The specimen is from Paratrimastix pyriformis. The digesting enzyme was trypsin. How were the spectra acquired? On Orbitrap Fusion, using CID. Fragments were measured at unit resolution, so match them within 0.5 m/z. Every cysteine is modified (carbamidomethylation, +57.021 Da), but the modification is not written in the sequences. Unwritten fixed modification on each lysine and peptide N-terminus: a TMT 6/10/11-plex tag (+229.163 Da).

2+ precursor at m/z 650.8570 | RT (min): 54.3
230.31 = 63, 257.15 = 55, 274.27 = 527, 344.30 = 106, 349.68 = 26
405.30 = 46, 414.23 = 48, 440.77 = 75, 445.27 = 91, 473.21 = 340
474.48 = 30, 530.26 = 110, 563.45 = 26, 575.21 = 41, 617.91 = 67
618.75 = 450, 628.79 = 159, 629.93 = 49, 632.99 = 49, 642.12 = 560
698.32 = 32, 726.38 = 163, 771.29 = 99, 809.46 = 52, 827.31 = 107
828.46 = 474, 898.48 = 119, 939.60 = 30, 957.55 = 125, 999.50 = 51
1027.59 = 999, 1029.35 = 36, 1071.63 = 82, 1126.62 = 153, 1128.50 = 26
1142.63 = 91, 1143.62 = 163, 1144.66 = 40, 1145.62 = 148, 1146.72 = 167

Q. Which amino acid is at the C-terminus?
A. Arginine, symbol R.

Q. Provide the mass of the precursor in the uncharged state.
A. 1299.699 Da = 2 × (m/z − 1.00728).

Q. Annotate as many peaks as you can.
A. 257.15 is y_2-NH3; 274.27 is y_2; 344.30 is b_1; 445.27 is a_2; 473.21 is b_2; 530.26 is b_3; 575.21 is y_5; 642.12 is p-H2O++; 698.32 is a_5; 726.38 is b_5; 771.29 is y_7; 809.46 is b_6-H2O; 827.31 is b_6; 828.46 is y_8; 898.48 is b_7; 939.60 is y_9-H2O; 957.55 is y_9; 999.50 is a_8; 1027.59 is b_8; 1126.62 is b_9

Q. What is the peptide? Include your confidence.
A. NEGPVTAEVR
Certainty: 0.99
Could also be: nothing close

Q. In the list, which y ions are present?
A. y2, y5, y7, y8 and y9.

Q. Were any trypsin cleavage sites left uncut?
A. None were missed.

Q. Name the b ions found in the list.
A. b1, b2, b3, b5, b6, b7, b8 and b9.